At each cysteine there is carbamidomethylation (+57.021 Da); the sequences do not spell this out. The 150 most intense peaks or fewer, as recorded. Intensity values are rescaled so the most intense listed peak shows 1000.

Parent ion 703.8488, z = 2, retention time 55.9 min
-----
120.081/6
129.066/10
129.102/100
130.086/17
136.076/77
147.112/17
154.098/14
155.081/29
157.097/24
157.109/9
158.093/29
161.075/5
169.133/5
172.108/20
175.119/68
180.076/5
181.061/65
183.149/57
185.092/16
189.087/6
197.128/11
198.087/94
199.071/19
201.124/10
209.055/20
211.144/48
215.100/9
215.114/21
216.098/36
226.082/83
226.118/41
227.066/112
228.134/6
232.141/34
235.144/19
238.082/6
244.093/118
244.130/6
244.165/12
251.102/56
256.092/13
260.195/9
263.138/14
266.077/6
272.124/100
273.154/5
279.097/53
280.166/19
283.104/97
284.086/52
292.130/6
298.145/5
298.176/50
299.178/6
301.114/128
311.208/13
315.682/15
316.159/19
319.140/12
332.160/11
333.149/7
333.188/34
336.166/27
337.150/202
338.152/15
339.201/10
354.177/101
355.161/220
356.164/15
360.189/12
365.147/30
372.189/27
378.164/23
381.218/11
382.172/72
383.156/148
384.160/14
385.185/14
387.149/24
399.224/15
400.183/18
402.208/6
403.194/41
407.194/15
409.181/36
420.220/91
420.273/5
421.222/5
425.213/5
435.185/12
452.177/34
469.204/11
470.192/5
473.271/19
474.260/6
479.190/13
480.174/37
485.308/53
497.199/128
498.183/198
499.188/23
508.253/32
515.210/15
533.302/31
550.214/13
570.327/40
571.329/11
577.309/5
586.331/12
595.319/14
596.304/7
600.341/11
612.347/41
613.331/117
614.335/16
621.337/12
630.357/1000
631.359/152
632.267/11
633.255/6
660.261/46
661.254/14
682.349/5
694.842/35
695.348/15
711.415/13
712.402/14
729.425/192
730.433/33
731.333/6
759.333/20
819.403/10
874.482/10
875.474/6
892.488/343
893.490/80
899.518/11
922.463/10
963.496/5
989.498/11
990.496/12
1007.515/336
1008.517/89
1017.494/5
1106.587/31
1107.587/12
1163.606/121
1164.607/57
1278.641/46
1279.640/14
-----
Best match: QDGVDYVPLSTGR
Est. probability: 0.99
Other possibilities: none in contention
Modified residues: none | Theoretical neutral mass: 1405.6838 Da | Cleavages seen: 12 of 12 | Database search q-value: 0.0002 | Organism: Treponema denticola | Order not fixed by the main ion series: none
Peak annotations:
  129.102 int. GV-CO
  136.076 imm Y
  157.097 int. GV
  157.109 y1-H2O
  158.093 y1-NH3
  169.133 int. VP-CO
  175.119 y1
  183.149 int. PL-CO
  189.087 int. ST
  197.128 int. VP
  201.124 int. LS
  211.144 int. PL
  215.114 y2-NH3
  216.098 a2
  226.082 b2-H2O
  227.066 b2-NH3
  232.141 y2
  235.144 int. YV-CO
  244.093 b2
  251.102 int. DY-CO
  263.138 int. YV
  272.124 int. DGV
  279.097 int. DY
  280.166 int. PLS-H2O
  283.104 b3-H2O
  284.086 b3-NH3
  298.176 int. PLS
  299.178 int. PLS 13C
  301.114 b3
  315.682 y6(2+)
  316.159 y3-NH3
  333.188 y3
  360.189 int. YVP
  372.189 a4
  378.164 int. VDY
  382.172 b4-H2O
  383.156 b4-NH3
  384.160 b4-NH3 13C
  387.149 int. DGVD
  399.224 int. PLST
  400.183 b4
  402.208 y4-H2O
  403.194 y4-NH3
  420.220 y4
  421.222 y4 13C
  435.185 int. GVDY
  497.199 b5-H2O
  498.183 b5-NH3
  499.188 b5-NH3 13C
  515.210 b5
  533.302 y5
  612.347 y6-H2O
  613.331 y6-NH3
  614.335 y6-NH3 13C
  630.357 y6
  631.359 y6 13C
  660.261 b6-H2O
  694.842 prec-H2O(2+)
  695.348 prec-H2O(2+) 13C
  711.415 y7-H2O
  712.402 y7-NH3
  729.425 y7
  730.433 y7 13C
  759.333 b7-H2O
  874.482 y8-H2O
  892.488 y8
  893.490 y8 13C
  989.498 y9-H2O
  990.496 y9-NH3
  1007.515 y9
  1008.517 y9 13C
  1106.587 y10
  1107.587 y10 13C
  1163.606 y11
  1164.607 y11 13C
  1278.641 y12
  1279.640 y12 13C

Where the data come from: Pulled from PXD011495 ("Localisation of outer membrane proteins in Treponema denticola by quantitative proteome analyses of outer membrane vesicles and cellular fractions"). Material from Treponema denticola ATCC 35405 was analysed. Sample conditions: strain: ATCC 35405. The protease used was trypsin. Instrument: Q Exactive.